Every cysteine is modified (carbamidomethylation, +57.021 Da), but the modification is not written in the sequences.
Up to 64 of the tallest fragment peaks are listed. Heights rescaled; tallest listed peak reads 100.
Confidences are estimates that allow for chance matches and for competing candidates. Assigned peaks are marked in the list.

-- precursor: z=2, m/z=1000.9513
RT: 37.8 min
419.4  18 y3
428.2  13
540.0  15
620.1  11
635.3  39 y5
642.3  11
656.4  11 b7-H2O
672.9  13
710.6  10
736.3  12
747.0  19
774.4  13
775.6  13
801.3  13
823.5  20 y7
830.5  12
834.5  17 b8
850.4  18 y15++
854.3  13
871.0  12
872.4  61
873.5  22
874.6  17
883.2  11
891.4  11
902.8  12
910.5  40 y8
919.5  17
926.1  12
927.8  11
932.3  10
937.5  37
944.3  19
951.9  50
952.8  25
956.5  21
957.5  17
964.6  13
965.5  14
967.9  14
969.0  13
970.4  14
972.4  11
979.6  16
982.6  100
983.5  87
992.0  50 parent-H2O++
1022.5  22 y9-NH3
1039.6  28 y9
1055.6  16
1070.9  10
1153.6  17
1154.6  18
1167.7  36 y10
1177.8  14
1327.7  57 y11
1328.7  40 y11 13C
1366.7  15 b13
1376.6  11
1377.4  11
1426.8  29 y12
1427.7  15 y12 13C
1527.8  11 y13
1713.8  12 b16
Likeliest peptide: TTVDGTVCQESSTSEMIR, 99%
Formula: C78H133N23O34S2 | Theoretical neutral mass: 1999.8827 Da | Intensity explained: 34% | Bond coverage: 11 of 17 | Protein: 2-hydroxyhepta-2,4-diene-1,7-dioate isomerase (H641_02419, U1GI36) | Location: 214-231 | Species: Cutibacterium granulosum

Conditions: organism=Cutibacterium granulosum DSM 20700. Digestion enzyme: trypsin. Mass spectrometer Orbitrap Fusion Lumos, fragmentation CID. Low-resolution MS/MS; allow 0.5 m/z on fragment masses.